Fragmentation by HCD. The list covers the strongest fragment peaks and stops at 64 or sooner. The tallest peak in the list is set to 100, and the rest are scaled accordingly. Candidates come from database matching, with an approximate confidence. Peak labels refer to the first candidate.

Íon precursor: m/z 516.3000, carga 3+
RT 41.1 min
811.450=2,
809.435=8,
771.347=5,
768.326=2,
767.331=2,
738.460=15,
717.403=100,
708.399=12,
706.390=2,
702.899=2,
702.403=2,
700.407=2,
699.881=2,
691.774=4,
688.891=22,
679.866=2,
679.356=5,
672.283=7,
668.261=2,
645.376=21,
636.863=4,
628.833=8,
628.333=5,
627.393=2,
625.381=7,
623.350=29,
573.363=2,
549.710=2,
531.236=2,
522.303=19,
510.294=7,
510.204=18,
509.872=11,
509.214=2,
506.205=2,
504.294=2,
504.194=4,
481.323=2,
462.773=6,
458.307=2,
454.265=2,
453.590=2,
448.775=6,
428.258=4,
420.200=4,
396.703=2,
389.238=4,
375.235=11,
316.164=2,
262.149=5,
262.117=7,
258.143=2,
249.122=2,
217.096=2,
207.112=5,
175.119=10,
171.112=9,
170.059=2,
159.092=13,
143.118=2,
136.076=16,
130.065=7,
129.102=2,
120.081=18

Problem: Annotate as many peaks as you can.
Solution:
175.12  y1 +R
262.15  y2 +S
375.24  y3 +L
522.30  y4 +F
623.35  y5 +T
809.44  y6 +W
645.38  y10++
688.89  y11++ +S
717.40  y12++ +G
171.11  b2 +LG
258.14  b3 +S
738.46  b7
462.77  b8++ +W
504.29  y4-H2O
396.70  y6-NH3++
636.86  y10-NH3++
708.40  y12-H2O++
454.27  b8-NH3++
143.12  a2
510.29  parent-H2O+++
249.12  int(TF)
481.32  int(PRVK)
120.08  imm(F)
159.09  imm(W)

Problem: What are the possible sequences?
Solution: LGSPRVKWTFLSR
P(correct): 0.99

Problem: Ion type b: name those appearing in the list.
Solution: b2, b3, b7 and b8.

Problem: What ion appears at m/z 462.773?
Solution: m/z 462.773, ion b8++, the first 8 residues (LGSPRVKW), charge 2+.